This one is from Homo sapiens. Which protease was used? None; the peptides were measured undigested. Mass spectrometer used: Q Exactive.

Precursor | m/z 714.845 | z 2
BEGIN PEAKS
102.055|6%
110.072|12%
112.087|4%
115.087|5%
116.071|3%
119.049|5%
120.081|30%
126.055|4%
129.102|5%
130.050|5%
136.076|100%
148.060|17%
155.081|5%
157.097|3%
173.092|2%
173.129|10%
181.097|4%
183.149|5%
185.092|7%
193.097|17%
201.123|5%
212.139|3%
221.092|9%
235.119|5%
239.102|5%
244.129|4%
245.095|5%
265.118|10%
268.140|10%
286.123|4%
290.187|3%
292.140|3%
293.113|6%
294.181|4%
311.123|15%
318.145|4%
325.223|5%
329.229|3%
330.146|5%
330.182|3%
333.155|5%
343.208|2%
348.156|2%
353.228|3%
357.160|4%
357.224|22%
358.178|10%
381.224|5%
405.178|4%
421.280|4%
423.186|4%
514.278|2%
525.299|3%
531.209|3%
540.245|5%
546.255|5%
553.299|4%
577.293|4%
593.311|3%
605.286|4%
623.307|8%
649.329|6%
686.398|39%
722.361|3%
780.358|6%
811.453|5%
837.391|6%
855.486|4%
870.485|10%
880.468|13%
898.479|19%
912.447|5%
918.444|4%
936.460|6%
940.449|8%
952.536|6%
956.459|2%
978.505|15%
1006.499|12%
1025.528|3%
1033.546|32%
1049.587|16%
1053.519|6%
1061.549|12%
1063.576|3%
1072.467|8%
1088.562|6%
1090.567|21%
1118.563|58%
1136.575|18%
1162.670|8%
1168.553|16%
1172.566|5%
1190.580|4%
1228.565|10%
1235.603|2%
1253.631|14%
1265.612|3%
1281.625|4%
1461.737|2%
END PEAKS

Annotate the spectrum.
102.055: Imm-E | 112.087: Imm-R-NH3 | 130.050: y1-H2O | 136.076: Imm-Y | 148.060: y1 | 173.129: a2 | 201.123: b2 | 293.113: y2-H2O | 311.123: y2 | 329.229: a3 | 330.146: int. YPS-H2O | 348.156: int. YPS | 357.224: b3 | 358.178: int. PPY | 405.178: int. PSYG | 514.278: int. RPPY | 531.209: y4 | 811.453: b7 | 870.485: a8 | 880.468: b8-H2O | 898.479: b8 | 1033.546: a9 | 1061.549: b9 | 1072.467: y9 | 1090.567: a10 | 1118.563: b10 | 1228.565: y10 | 1253.631: a11 | 1281.625: b11

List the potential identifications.
1) SIRPPYPSYGYE, probability 0.99

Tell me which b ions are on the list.
b2, b3, b7, b8, b9, b10 and b11.

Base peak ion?
The signal at m/z 136.076 is annotated Imm-Y: the immonium ion of tyrosine.

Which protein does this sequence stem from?
Amelogenin, X isoform (AMELX, Q99217), residues 44 to 55.

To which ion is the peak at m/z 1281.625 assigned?
m/z 1281.625 is b11: the first 11 residues (SIRPPYPSYGY), charge 1+.